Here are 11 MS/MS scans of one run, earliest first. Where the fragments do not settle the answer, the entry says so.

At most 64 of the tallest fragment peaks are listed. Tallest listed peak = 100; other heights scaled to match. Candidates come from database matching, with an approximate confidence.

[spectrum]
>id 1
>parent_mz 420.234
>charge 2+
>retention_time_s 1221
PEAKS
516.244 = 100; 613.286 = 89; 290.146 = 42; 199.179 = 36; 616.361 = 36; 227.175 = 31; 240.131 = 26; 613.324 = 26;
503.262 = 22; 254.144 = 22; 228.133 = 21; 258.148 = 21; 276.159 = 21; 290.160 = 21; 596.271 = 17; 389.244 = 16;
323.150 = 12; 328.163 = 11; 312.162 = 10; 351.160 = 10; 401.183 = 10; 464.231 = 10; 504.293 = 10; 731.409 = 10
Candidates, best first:
1. ILPPEDR, probability 0.85
2. something unlisted, probability 0.15
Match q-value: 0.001
From protein: NADH dehydrogenase [ubiquinone] 1 alpha subcomplex assembly factor 4 (Ndufaf4, Q9D1H6)
Residues the ladder does not order: P4-E5, D6-R7
Assigned peaks: 290.146 y2, 516.244 y4, 613.286 y5, 227.175 b2, 401.183 y3-H2O, 596.271 y5-NH3, 199.179 a2

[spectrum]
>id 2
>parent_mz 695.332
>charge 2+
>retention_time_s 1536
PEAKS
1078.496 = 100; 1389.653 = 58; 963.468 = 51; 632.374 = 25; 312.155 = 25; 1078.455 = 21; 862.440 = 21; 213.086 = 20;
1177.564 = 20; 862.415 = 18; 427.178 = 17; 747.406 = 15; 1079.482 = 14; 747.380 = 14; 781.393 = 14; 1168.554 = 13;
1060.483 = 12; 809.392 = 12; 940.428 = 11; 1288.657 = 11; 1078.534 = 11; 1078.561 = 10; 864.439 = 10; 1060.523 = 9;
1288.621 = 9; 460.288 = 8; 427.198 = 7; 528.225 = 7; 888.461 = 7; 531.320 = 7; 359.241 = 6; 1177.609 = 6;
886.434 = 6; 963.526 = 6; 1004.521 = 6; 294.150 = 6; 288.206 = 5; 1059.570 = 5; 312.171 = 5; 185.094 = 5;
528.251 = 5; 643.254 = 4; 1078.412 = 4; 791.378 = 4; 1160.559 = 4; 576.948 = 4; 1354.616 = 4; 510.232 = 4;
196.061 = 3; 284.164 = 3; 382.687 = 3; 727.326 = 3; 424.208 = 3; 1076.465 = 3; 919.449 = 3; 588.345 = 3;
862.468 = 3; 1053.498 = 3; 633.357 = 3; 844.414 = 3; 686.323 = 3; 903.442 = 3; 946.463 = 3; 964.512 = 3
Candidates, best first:
1. DPVDTDDTATALR, probability 0.90
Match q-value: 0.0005
From protein: Peroxisomal coenzyme A diphosphatase NUDT7 (Nudt7, Q99P30)
Residues the ladder does not order: D1-P2, L12-R13
Assigned peaks: 288.206 y2, 359.241 y3, 460.288 y4, 531.320 y5, 632.374 y6, 747.406 y7, 862.415 y8, 963.468 y9, 1078.496 y10, 1177.564 y11, 213.086 b2, 312.155 b3, 427.178 b4, 528.225 b5, 643.254 b6, 844.414 y8-H2O, 946.463 y9-NH3, 1060.483 y10-H2O, 1160.559 y11-NH3, 294.150 b3-H2O, 185.094 a2, 284.164 a3, 686.323 prec-H2O 2+

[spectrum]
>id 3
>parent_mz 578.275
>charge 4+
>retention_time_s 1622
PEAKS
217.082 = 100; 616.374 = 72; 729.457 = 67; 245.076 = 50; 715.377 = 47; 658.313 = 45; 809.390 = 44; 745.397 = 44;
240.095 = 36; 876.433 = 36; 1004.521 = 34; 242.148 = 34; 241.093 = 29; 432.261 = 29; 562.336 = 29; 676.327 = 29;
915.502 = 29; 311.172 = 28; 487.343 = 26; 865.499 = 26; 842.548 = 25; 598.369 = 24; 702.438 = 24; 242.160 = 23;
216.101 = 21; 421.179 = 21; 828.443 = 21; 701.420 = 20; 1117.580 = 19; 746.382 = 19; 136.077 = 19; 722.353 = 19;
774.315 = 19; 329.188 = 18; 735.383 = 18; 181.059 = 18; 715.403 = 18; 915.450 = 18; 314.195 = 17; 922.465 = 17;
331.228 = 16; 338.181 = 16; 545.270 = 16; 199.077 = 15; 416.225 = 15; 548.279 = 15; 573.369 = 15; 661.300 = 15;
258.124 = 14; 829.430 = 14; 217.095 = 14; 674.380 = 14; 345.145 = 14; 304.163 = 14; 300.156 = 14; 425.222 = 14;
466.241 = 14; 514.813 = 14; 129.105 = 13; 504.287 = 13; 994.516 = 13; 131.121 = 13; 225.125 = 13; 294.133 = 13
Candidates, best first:
1. DESQEGKQQYLQSIEDREK, probability 0.90
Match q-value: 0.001
From protein: Succinate dehydrogenase [ubiquinone] iron-sulfur subunit, mitochondrial (Sdhb, Q9CQA3)
Residues the ladder does not order: D1-E2, S3-K7, Q8-Y10, L11-Q12, S13-I14, E15-D16, R17-K19
Assigned peaks: 432.261 y3, 676.327 y5, 876.433 y7, 1117.580 y9, 245.076 b2, 774.315 b7, 658.313 y5-H2O, 217.082 a2, 548.279 int KQQY, 136.077 immonium Y

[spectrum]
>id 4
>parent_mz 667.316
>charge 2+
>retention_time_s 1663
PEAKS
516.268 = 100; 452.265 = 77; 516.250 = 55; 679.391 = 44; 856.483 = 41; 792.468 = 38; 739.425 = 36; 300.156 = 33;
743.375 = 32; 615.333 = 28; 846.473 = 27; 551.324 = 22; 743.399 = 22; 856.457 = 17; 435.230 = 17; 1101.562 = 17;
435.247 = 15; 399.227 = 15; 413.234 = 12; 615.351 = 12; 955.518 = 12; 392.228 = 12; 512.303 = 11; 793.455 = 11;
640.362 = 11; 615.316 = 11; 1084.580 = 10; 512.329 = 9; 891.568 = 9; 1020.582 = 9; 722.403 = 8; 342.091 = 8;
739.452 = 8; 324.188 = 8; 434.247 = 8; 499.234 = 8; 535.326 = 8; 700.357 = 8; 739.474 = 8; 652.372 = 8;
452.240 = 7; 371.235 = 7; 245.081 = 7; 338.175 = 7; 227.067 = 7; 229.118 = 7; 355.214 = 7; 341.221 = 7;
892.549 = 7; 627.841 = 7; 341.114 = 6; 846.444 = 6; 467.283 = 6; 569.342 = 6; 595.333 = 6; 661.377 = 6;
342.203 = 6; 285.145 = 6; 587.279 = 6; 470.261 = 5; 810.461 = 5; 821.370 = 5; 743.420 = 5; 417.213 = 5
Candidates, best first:
1. QDDEPPSSAFIK, probability 0.60
2. something unlisted, probability 0.40
Assigned peaks: 652.372 y6, 846.473 y8, 227.067 b2-NH3, 341.114 b3-H2O, 342.091 b3-NH3

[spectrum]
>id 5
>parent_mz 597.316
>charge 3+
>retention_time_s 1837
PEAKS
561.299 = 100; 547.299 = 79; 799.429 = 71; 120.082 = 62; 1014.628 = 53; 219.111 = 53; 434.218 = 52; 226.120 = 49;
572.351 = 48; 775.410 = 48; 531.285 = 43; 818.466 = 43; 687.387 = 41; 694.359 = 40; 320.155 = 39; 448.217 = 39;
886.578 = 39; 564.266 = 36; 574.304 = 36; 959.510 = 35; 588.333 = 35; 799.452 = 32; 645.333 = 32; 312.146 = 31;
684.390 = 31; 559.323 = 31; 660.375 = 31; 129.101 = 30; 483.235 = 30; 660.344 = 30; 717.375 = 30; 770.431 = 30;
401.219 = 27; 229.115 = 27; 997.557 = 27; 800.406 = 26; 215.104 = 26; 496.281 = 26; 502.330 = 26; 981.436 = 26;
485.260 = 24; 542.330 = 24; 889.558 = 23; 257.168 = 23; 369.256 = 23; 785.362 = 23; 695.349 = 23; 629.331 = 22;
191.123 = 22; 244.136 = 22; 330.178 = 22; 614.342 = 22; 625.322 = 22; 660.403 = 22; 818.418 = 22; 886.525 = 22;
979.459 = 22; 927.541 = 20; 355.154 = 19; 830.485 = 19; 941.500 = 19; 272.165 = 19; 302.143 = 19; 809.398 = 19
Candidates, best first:
1. FATVEVTDKPVDEALR, probability 0.50
2. something unlisted, probability 0.50
Assigned peaks: 799.429 y7, 927.541 y8, 219.111 b2, 320.155 b3, 401.219 b4-H2O, 629.331 b6-H2O, 120.082 immonium F

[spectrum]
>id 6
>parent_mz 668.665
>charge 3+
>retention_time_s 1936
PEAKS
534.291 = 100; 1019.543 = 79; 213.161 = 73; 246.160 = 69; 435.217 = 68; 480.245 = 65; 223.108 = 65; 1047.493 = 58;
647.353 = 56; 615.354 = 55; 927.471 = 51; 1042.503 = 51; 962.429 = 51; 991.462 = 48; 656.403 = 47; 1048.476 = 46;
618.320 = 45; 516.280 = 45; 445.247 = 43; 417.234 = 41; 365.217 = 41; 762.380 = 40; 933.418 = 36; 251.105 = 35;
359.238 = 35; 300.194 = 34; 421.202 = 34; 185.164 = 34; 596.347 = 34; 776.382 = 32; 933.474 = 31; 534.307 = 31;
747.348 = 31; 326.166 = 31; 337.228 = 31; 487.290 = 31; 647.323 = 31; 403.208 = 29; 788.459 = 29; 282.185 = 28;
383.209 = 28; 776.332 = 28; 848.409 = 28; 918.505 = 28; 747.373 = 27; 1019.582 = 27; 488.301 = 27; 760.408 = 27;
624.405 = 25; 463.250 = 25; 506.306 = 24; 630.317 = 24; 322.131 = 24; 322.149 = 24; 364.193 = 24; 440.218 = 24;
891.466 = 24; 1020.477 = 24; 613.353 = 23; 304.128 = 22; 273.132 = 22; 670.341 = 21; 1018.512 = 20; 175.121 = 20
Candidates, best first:
1. VLSYAPGPLDNDM[Oxidation]QQLAR, probability 0.99
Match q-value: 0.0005
From protein: Sepiapterin reductase (Spr, Q64105)
Residues the ladder does not order: V1-L2, P6-D10, N11-D12
Assigned peaks: 175.121 y1, 246.160 y2, 359.238 y3, 487.290 y4, 615.354 y5, 762.380 y6, 991.462 y8, 213.161 b2, 300.194 b3, 463.250 b4, 534.291 b5, 282.185 b3-H2O, 445.247 b4-H2O, 516.280 b5-H2O, 185.164 a2, 365.217 int PGPL, 480.245 int PGPLD

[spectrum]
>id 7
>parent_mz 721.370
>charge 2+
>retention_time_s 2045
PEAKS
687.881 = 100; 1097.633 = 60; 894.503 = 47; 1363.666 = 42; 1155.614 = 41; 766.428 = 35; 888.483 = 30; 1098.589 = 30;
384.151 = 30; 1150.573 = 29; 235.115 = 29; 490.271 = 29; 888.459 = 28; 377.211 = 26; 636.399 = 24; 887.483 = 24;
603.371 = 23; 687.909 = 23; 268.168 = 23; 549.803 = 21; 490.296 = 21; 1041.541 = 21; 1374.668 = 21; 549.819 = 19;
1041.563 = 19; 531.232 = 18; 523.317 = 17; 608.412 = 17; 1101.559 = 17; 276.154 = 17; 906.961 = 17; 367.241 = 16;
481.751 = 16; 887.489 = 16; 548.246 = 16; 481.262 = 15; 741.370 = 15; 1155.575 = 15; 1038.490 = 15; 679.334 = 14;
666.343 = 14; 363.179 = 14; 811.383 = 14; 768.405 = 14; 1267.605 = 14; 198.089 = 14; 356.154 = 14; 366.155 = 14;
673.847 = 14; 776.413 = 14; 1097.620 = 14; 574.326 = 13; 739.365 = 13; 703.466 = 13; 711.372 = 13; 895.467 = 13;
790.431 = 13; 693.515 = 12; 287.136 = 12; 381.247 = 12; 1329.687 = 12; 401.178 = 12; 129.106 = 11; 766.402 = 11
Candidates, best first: unassigned

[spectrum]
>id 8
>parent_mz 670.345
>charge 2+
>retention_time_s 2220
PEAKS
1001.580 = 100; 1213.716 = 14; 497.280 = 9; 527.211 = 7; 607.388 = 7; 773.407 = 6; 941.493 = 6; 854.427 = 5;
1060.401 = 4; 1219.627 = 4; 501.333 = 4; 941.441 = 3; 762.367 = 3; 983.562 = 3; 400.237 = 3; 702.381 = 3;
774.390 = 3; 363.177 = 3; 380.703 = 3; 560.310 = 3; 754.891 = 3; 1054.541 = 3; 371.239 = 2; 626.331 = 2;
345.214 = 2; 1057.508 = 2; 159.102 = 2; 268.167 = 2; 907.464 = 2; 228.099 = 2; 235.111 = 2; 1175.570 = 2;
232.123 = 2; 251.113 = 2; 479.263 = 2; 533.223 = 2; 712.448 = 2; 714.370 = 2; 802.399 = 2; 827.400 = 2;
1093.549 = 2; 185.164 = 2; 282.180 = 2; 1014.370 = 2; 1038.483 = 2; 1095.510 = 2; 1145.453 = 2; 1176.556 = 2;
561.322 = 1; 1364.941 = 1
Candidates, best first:
1. ERLSYKEAMGR, probability 0.50
2. something unlisted, probability 0.50
Assigned peaks: 363.177 y3, 854.427 y7, 941.441 y8, 1054.541 y9, 380.703 b6-NH3 2+, 371.239 a3

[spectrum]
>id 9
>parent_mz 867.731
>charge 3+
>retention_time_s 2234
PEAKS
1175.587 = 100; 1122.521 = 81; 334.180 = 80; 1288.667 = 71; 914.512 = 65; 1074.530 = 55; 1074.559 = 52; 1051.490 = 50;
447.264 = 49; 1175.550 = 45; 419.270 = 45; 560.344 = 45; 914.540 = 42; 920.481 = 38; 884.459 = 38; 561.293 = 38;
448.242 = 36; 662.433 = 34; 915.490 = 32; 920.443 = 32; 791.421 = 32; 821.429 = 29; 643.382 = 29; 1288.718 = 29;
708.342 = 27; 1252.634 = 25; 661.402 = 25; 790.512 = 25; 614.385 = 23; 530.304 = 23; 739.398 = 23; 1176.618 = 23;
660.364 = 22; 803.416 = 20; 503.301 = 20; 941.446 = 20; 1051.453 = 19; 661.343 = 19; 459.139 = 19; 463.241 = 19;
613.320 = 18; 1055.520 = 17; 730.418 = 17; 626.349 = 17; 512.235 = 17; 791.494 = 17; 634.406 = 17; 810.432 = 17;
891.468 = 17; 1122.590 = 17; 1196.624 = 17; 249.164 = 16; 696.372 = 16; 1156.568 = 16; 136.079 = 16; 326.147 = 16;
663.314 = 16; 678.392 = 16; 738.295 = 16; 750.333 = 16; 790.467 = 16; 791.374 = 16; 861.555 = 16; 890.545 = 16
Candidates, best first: unassigned

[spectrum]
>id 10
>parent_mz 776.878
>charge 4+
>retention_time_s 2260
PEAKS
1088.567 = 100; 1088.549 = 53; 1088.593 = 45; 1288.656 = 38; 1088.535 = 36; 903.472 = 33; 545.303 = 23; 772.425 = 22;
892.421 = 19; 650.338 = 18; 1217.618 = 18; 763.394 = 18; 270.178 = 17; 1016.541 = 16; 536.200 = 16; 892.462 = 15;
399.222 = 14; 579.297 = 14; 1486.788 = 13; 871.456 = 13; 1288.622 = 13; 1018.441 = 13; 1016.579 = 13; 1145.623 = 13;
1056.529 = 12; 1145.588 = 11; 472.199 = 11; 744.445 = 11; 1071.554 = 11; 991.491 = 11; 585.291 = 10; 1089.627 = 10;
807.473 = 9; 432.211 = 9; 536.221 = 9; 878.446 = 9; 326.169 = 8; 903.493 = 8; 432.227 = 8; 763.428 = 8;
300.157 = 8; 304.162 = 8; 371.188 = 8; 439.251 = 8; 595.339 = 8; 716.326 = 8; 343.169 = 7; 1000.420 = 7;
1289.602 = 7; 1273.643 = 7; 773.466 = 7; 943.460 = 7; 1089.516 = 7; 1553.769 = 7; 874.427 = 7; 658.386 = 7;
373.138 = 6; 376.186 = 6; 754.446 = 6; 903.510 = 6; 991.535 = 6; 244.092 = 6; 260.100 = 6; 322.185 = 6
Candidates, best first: no reliable match

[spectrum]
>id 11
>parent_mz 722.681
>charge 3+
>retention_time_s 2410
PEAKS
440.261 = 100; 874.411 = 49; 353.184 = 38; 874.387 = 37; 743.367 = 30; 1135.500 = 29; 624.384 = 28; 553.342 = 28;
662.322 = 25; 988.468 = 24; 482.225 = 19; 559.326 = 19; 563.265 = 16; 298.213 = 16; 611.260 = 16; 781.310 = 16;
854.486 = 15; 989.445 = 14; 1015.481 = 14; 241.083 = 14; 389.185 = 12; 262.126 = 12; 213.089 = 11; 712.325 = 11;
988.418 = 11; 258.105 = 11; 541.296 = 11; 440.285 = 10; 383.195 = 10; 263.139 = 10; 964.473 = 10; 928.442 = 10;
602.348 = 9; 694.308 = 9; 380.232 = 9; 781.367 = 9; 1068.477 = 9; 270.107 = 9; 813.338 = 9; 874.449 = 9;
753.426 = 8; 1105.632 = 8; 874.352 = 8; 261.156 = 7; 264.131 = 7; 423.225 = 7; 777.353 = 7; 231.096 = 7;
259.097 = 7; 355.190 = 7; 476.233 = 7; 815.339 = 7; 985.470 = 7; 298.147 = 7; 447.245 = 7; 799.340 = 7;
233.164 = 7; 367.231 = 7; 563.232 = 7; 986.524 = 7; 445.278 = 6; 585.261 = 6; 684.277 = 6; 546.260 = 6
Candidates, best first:
1. [Gln->pyro-Glu]-QLQEETSPDGIMTEALPPAR, probability 0.99
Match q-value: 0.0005
From protein: NADH dehydrogenase [ubiquinone] 1 beta subcomplex subunit 9 (Ndufb9, Q9CQJ8)
Residues the ladder does not order: Q1-Q3, P8-M12, P17-R20
Assigned peaks: 440.261 y4, 553.342 y5, 624.384 y6, 753.426 y7, 854.486 y8, 353.184 b3, 482.225 b4, 611.260 b5, 712.325 b6, 799.340 b7, 541.296 y10-NH3 2+, 694.308 b6-H2O, 270.107 int PDG, 383.195 int PDGI

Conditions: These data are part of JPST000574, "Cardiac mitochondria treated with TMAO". Species: Mus musculus. Experimental condition: run type: fraction series; material: cardiac mitochondria; extract: SDS-PAGE in-gel tryptic digest. Digestion: trypsin. Which instrument? TripleTOF 5600.